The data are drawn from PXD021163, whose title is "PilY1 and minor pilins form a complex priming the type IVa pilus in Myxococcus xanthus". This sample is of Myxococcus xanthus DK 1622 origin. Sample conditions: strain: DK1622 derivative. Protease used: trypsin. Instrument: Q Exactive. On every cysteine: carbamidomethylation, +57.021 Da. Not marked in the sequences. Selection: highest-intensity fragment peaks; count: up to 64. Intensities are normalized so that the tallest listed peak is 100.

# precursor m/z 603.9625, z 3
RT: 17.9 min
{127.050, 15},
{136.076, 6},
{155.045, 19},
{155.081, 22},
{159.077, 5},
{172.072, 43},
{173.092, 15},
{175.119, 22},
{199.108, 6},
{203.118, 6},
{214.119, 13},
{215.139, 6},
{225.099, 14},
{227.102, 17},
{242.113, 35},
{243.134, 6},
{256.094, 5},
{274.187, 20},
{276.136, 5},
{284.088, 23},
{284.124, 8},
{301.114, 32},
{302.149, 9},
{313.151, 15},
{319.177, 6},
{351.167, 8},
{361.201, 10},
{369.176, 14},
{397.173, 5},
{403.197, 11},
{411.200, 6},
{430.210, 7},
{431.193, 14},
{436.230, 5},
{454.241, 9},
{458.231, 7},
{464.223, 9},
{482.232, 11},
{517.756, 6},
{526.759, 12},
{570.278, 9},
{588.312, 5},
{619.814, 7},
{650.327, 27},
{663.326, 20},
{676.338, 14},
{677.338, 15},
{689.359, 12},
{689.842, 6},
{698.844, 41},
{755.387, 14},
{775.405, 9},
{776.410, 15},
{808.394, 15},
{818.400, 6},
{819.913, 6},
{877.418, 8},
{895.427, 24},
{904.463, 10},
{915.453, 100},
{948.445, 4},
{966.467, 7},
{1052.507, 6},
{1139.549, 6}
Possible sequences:
* GNELASVSHPETGGAEVR - high
PTMs: none | Theoretical neutral mass: 1808.8653 Da | Protein: WD domain G-beta repeat protein (MXAN_3792, Q1D5U9)
Ions assigned: {"175.119": "y1", "274.187": "y2", "588.312": "y6", "689.359": "y7", "818.400": "y8", "915.453": "y9", "458.231": "y9(2+)", "1052.507": "y10", "526.759": "y10(2+)", "1139.549": "y11", "570.278": "y11(2+)", "619.814": "y12(2+)", "663.326": "y13(2+)", "698.844": "y14(2+)", "755.387": "y15(2+)", "819.913": "y16(2+)", "172.072": "b2", "301.114": "b3", "895.427": "b9", "517.756": "y10-H2O(2+)", "689.842": "y14-H2O(2+)", "155.045": "b2-NH3", "284.088": "b3-NH3", "397.173": "b4-NH3", "877.418": "b9-H2O", "159.077": "int AS", "199.108": "int PE-CO", "215.139": "int EL-CO", "225.099": "int SH", "227.102": "int PE", "243.134": "int EL", "411.200": "int SVSH"}